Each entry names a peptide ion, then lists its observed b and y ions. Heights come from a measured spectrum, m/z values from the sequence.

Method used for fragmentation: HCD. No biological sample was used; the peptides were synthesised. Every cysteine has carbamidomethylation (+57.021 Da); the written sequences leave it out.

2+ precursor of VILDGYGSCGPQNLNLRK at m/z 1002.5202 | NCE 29
#1 m/z:147.113 | h:3 | annotation:y1
#2 m/z:213.160 | h:63 | annotation:b2
#3 m/z:303.214 | h:25 | annotation:y2
#4 m/z:326.244 | h:8 | annotation:b3
#5 m/z:416.298 | h:14 | annotation:y3
#6 m/z:441.271 | h:10 | annotation:b4
#7 m/z:498.292 | h:8 | annotation:b5
#8 m/z:530.341 | h:33 | annotation:y4
#9 m/z:600.319 | h:6 | annotation:y10^2
#10 m/z:643.425 | h:17 | annotation:y5
#11 m/z:643.835 | h:4 | annotation:y11^2
#12 m/z:661.356 | h:9 | annotation:b6
#13 m/z:672.346 | h:18 | annotation:y12^2
#14 m/z:718.377 | h:4 | annotation:b7
#15 m/z:753.878 | h:17 | annotation:y13^2
#16 m/z:757.468 | h:20 | annotation:y6
#17 m/z:782.388 | h:100 | annotation:y14^2
#18 m/z:805.409 | h:4 | annotation:b8
#19 m/z:839.902 | h:33 | annotation:y15^2
#20 m/z:885.526 | h:4 | annotation:y7
#21 m/z:896.444 | h:74 | annotation:y16^2
#22 m/z:929.467 | h:2 | annotation:b17^2
#23 m/z:952.986 | h:15 | annotation:y17^2
#24 m/z:965.440 | h:4 | annotation:b9
#25 m/z:982.579 | h:33 | annotation:y8
#26 m/z:1039.601 | h:55 | annotation:y9
#27 m/z:1199.631 | h:36 | annotation:y10
#28 m/z:1247.573 | h:3 | annotation:b12
#29 m/z:1286.663 | h:27 | annotation:y11
#30 m/z:1343.685 | h:69 | annotation:y12
#31 m/z:1361.615 | h:5 | annotation:b13
#32 m/z:1506.748 | h:16 | annotation:y13
#33 m/z:1563.770 | h:22 | annotation:y14
#34 m/z:1678.797 | h:25 | annotation:y15
#35 m/z:1791.881 | h:12 | annotation:y16

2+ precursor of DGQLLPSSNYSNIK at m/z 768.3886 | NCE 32
#1 m/z:173.056 | h:5 | annotation:b2
#2 m/z:301.114 | h:53 | annotation:b3
#3 m/z:374.240 | h:2 | annotation:y3
#4 m/z:414.198 | h:30 | annotation:b4
#5 m/z:461.272 | h:6 | annotation:y4
#6 m/z:505.251 | h:4 | annotation:y9^2
#7 m/z:527.282 | h:7 | annotation:b5
#8 m/z:624.335 | h:3 | annotation:y5
#9 m/z:738.378 | h:2 | annotation:y6
#10 m/z:825.410 | h:3 | annotation:y7
#11 m/z:912.442 | h:4 | annotation:y8
#12 m/z:1009.495 | h:100 | annotation:y9
#13 m/z:1122.579 | h:13 | annotation:y10
#14 m/z:1235.663 | h:5 | annotation:y11

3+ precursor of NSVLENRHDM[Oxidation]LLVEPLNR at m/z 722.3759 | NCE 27
#1 m/z:175.119 | h:29 | annotation:y1
#2 m/z:202.082 | h:29 | annotation:b2
#3 m/z:301.151 | h:29 | annotation:b3
#4 m/z:499.299 | h:43 | annotation:y4
#5 m/z:533.257 | h:14 | annotation:b9^2
#6 m/z:606.775 | h:29 | annotation:b10^2
#7 m/z:628.341 | h:29 | annotation:y5
#8 m/z:663.317 | h:57 | annotation:b11^2
#9 m/z:719.859 | h:57 | annotation:b12^2
#10 m/z:727.410 | h:86 | annotation:y6
#11 m/z:769.393 | h:29 | annotation:b13^2
#12 m/z:811.925 | h:43 | annotation:y13^2
#13 m/z:833.914 | h:29 | annotation:b14^2
#14 m/z:840.494 | h:29 | annotation:y7
#15 m/z:876.446 | h:57 | annotation:y14^2
#16 m/z:932.989 | h:100 | annotation:y15^2
#17 m/z:982.523 | h:43 | annotation:y16^2

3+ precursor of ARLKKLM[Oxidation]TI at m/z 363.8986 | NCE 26
#1 m/z:132.102 | h:48 | annotation:y1
#2 m/z:228.146 | h:8 | annotation:b2
#3 m/z:233.150 | h:13 | annotation:y2
#4 m/z:341.230 | h:6 | annotation:b3
#5 m/z:355.755 | h:15 | annotation:b6^2
#6 m/z:429.273 | h:30 | annotation:b7^2
#7 m/z:469.325 | h:15 | annotation:b4
#8 m/z:479.797 | h:100 | annotation:b8^2
#9 m/z:597.419 | h:6 | annotation:b5
#10 m/z:621.364 | h:2 | annotation:y5
#11 m/z:710.504 | h:5 | annotation:b6

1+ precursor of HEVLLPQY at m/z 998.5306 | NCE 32
#1 m/z:267.109 | h:48 | annotation:b2
#2 m/z:310.140 | h:8 | annotation:y2
#3 m/z:366.177 | h:55 | annotation:b3
#4 m/z:407.193 | h:24 | annotation:y3
#5 m/z:479.261 | h:100 | annotation:b4
#6 m/z:520.277 | h:7 | annotation:y4
#7 m/z:592.345 | h:70 | annotation:b5
#8 m/z:817.457 | h:3 | annotation:b7

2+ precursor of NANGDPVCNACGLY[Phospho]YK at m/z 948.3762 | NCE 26
#1 m/z:147.113 | h:9 | annotation:y1
#2 m/z:186.087 | h:33 | annotation:b2
#3 m/z:300.130 | h:8 | annotation:b3
#4 m/z:310.176 | h:29 | annotation:y2
#5 m/z:472.179 | h:57 | annotation:b5
#6 m/z:553.206 | h:44 | annotation:y3
#7 m/z:668.300 | h:11 | annotation:b7
#8 m/z:712.791 | h:66 | annotation:y11^2
#9 m/z:723.311 | h:33 | annotation:y5
#10 m/z:798.815 | h:8 | annotation:y13^2
#11 m/z:855.836 | h:8 | annotation:y14^2
#12 m/z:883.342 | h:17 | annotation:y6
#13 m/z:891.355 | h:6 | annotation:y15^2
#14 m/z:954.379 | h:23 | annotation:y7
#15 m/z:1068.422 | h:22 | annotation:y8
#16 m/z:1228.453 | h:36 | annotation:y9
#17 m/z:1424.574 | h:100 | annotation:y11
#18 m/z:1596.622 | h:7 | annotation:y13

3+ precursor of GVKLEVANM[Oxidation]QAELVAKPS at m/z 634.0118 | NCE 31
#1 m/z:106.050 | h:1 | annotation:y1
#2 m/z:157.097 | h:4 | annotation:b2
#3 m/z:203.103 | h:100 | annotation:y2
#4 m/z:251.155 | h:2 | annotation:y5^2
#5 m/z:285.192 | h:4 | annotation:b3
#6 m/z:331.198 | h:27 | annotation:y3
#7 m/z:398.276 | h:11 | annotation:b4
#8 m/z:402.235 | h:26 | annotation:y4
#9 m/z:406.237 | h:4 | annotation:b8^2
#10 m/z:479.755 | h:18 | annotation:b9^2
#11 m/z:501.303 | h:22 | annotation:y5
#12 m/z:527.319 | h:15 | annotation:b5
#13 m/z:543.784 | h:2 | annotation:b10^2
#14 m/z:545.284 | h:2 | annotation:y10^2
#15 m/z:579.303 | h:6 | annotation:b11^2
#16 m/z:614.387 | h:16 | annotation:y6
#17 m/z:626.387 | h:16 | annotation:b6
#18 m/z:643.824 | h:3 | annotation:b12^2
#19 m/z:697.424 | h:11 | annotation:b7
#20 m/z:700.366 | h:1 | annotation:b13^2
#21 m/z:743.430 | h:15 | annotation:y7
#22 m/z:811.467 | h:10 | annotation:b8
#23 m/z:814.467 | h:11 | annotation:y8
#24 m/z:942.525 | h:4 | annotation:y9
#25 m/z:958.503 | h:4 | annotation:b9
#26 m/z:1086.561 | h:2 | annotation:b10
#27 m/z:1286.641 | h:2 | annotation:b12

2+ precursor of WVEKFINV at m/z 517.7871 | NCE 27
#1 m/z:118.086 | h:19 | annotation:y1
#2 m/z:232.129 | h:35 | annotation:y2
#3 m/z:286.155 | h:31 | annotation:b2
#4 m/z:345.213 | h:3 | annotation:y3
#5 m/z:415.198 | h:5 | annotation:b3
#6 m/z:459.248 | h:5 | annotation:b7^2
#7 m/z:492.282 | h:5 | annotation:y4
#8 m/z:543.293 | h:5 | annotation:b4
#9 m/z:620.377 | h:14 | annotation:y5
#10 m/z:690.361 | h:12 | annotation:b5
#11 m/z:749.419 | h:100 | annotation:y6
#12 m/z:803.445 | h:26 | annotation:b6
#13 m/z:848.488 | h:46 | annotation:y7
#14 m/z:917.488 | h:16 | annotation:b7

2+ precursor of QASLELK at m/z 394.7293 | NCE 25
#1 m/z:147.113 | h:49 | annotation:y1
#2 m/z:200.103 | h:10 | annotation:b2
#3 m/z:251.665 | h:2 | annotation:y4^2
#4 m/z:260.197 | h:100 | annotation:y2
#5 m/z:295.181 | h:33 | annotation:y5^2
#6 m/z:330.700 | h:5 | annotation:y6^2
#7 m/z:389.239 | h:75 | annotation:y3
#8 m/z:502.324 | h:36 | annotation:y4
#9 m/z:529.262 | h:1 | annotation:b5
#10 m/z:589.356 | h:99 | annotation:y5
#11 m/z:642.346 | h:4 | annotation:b6
#12 m/z:660.393 | h:23 | annotation:y6

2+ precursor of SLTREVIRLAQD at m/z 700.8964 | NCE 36
#1 m/z:201.123 | h:47 | annotation:b2
#2 m/z:262.103 | h:27 | annotation:y2
#3 m/z:302.171 | h:7 | annotation:b3
#4 m/z:458.272 | h:20 | annotation:b4
#5 m/z:478.288 | h:53 | annotation:b8^2
#6 m/z:534.830 | h:13 | annotation:b9^2
#7 m/z:550.315 | h:13 | annotation:y9^2
#8 m/z:570.348 | h:27 | annotation:b10^2
#9 m/z:587.315 | h:20 | annotation:b5
#10 m/z:600.838 | h:20 | annotation:y10^2
#11 m/z:602.326 | h:27 | annotation:y5
#12 m/z:634.378 | h:100 | annotation:b11^2
#13 m/z:686.383 | h:53 | annotation:b6
#14 m/z:715.410 | h:40 | annotation:y6
#15 m/z:799.467 | h:27 | annotation:b7
#16 m/z:814.478 | h:53 | annotation:y7
#17 m/z:943.521 | h:73 | annotation:y8

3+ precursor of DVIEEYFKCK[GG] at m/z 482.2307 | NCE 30
#1 m/z:215.103 | h:100 | annotation:b2
#2 m/z:261.156 | h:28 | annotation:y1
#3 m/z:328.187 | h:5 | annotation:b3
#4 m/z:348.679 | h:5 | annotation:y4^2
#5 m/z:421.186 | h:64 | annotation:y2
#6 m/z:430.210 | h:16 | annotation:y5^2
#7 m/z:494.731 | h:6 | annotation:y6^2
#8 m/z:549.281 | h:89 | annotation:y3
#9 m/z:615.795 | h:12 | annotation:y8^2
#10 m/z:696.350 | h:91 | annotation:y4
#11 m/z:859.413 | h:80 | annotation:y5
#12 m/z:988.456 | h:95 | annotation:y6
#13 m/z:1117.498 | h:40 | annotation:y7

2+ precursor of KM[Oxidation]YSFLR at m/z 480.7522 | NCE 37
#1 m/z:175.119 | h:32 | annotation:y1
#2 m/z:276.138 | h:4 | annotation:b2
#3 m/z:288.203 | h:5 | annotation:y2
#4 m/z:435.271 | h:9 | annotation:y3
#5 m/z:522.303 | h:31 | annotation:y4
#6 m/z:685.367 | h:100 | annotation:y5
#7 m/z:832.402 | h:16 | annotation:y6

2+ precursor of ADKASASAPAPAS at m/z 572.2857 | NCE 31
#1 m/z:106.050 | h:5 | annotation:y1
#2 m/z:187.071 | h:2 | annotation:b2
#3 m/z:274.140 | h:100 | annotation:y3
#4 m/z:315.166 | h:2 | annotation:b3
#5 m/z:345.177 | h:3 | annotation:y4
#6 m/z:351.674 | h:1 | annotation:b8^2
#7 m/z:386.203 | h:4 | annotation:b4
#8 m/z:400.201 | h:6 | annotation:b9^2
#9 m/z:435.719 | h:5 | annotation:b10^2
#10 m/z:442.230 | h:18 | annotation:y5
#11 m/z:473.235 | h:5 | annotation:b5
#12 m/z:484.246 | h:9 | annotation:b11^2
#13 m/z:513.267 | h:4 | annotation:y6
#14 m/z:519.764 | h:7 | annotation:b12^2
#15 m/z:536.767 | h:1 | annotation:y12^2
#16 m/z:544.273 | h:7 | annotation:b6
#17 m/z:631.305 | h:6 | annotation:b7
#18 m/z:702.342 | h:22 | annotation:b8
#19 m/z:799.394 | h:4 | annotation:b9
#20 m/z:870.432 | h:45 | annotation:b10
#21 m/z:1038.521 | h:2 | annotation:b12

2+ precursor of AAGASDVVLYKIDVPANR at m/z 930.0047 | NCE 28
#1 m/z:175.119 | h:12 | annotation:y1
#2 m/z:200.103 | h:10 | annotation:b3
#3 m/z:271.140 | h:9 | annotation:b4
#4 m/z:457.252 | h:90 | annotation:y4
#5 m/z:473.199 | h:23 | annotation:b6
#6 m/z:556.320 | h:100 | annotation:y5
#7 m/z:572.267 | h:38 | annotation:b7
#8 m/z:644.375 | h:10 | annotation:y11^2
#9 m/z:671.336 | h:86 | annotation:b8
#10 m/z:693.909 | h:25 | annotation:y12^2
#11 m/z:751.422 | h:9 | annotation:y13^2
#12 m/z:784.431 | h:91 | annotation:y7
#13 m/z:794.938 | h:17 | annotation:y14^2
#14 m/z:830.457 | h:7 | annotation:y15^2
#15 m/z:858.968 | h:26 | annotation:y16^2
#16 m/z:894.486 | h:3 | annotation:y17^2
#17 m/z:912.526 | h:73 | annotation:y8
#18 m/z:947.483 | h:20 | annotation:b10
#19 m/z:1075.589 | h:86 | annotation:y9
#20 m/z:1188.674 | h:95 | annotation:y10
#21 m/z:1287.742 | h:48 | annotation:y11
#22 m/z:1303.689 | h:47 | annotation:b13
#23 m/z:1386.810 | h:10 | annotation:y12
#24 m/z:1402.758 | h:22 | annotation:b14
#25 m/z:1588.869 | h:3 | annotation:y14